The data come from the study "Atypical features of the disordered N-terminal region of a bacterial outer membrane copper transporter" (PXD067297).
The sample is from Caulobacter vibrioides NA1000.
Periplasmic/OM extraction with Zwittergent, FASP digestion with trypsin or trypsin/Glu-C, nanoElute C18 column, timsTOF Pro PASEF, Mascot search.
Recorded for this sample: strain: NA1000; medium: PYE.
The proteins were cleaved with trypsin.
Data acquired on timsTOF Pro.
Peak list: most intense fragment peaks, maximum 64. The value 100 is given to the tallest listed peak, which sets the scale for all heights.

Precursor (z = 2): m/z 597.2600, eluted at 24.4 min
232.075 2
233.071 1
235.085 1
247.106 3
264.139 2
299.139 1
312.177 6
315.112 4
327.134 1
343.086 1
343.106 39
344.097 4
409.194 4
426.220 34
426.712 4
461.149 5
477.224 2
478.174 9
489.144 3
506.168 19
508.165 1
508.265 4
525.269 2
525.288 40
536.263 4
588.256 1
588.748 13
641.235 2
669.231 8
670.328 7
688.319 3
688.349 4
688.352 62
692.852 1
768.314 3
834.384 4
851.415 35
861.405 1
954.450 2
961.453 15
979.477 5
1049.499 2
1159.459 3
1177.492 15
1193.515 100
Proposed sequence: C[+39.9949]AQYYVNHR [moderate, 75%]
Observed mass: 1192.505 Da
Matched peaks: 312.177 y2, 426.220 y3, 525.288 y4, 688.352 y5, 851.415 y6, 979.477 y7, 343.106 b3, 506.168 b4, 669.231 b5, 409.194 y3-NH3, 508.265 y4-NH3, 834.384 y6-NH3, 489.144 b4-NH3, 315.112 a3, 478.174 a4, 641.235 a5, 588.256 precursor-H2O 2+, 588.748 precursor-NH3 2+, 1193.515 precursor, 299.139 int(YY-CO), 327.134 int(YY)